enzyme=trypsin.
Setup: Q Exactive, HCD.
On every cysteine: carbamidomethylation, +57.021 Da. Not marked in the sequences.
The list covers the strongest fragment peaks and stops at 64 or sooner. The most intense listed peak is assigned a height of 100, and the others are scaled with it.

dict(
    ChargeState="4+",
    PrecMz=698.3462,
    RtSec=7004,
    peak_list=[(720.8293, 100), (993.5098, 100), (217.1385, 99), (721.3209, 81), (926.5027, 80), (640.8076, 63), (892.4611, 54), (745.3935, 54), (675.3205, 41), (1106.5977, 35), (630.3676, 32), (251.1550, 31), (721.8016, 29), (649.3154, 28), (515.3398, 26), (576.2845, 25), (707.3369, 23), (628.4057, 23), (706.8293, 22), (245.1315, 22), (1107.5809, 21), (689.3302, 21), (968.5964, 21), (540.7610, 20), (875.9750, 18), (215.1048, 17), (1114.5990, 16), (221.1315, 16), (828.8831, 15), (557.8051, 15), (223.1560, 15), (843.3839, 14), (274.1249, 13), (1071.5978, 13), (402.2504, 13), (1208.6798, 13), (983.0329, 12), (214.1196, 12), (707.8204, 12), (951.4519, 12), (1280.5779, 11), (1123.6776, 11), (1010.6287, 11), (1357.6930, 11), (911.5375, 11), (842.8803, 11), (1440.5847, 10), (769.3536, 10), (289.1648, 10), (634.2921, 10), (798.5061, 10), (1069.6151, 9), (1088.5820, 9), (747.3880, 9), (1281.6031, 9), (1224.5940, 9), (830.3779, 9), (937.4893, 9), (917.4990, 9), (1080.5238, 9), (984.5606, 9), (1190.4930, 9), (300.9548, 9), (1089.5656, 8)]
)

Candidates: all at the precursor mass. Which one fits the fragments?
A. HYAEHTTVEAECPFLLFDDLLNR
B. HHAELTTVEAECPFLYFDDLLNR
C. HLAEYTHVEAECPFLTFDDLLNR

Option C, HLAEYTHVEAECPFLTFDDLLNR. Matched b and y ions by option: 6 for A, 8 for B and 15 for C.

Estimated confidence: confident, 99%
Annotation: 720.83: b12^2+ | 993.51: y8 | 640.81: b11^2+ | 892.46: y7 | 745.39: y6 | 1106.60: y9 | 630.37: y5 | 251.16: b2 | 515.34: y4 | 576.28: b10^2+ | 540.76: b9^2+ | 223.16: a2 | 843.38: b14^2+ isotope | 402.25: y3 | 842.88: b14^2+ | 769.35: b13^2+ | 289.16: y2 | 1088.58: y9-H2O | 1080.52: b9 | 1089.57: y9-NH3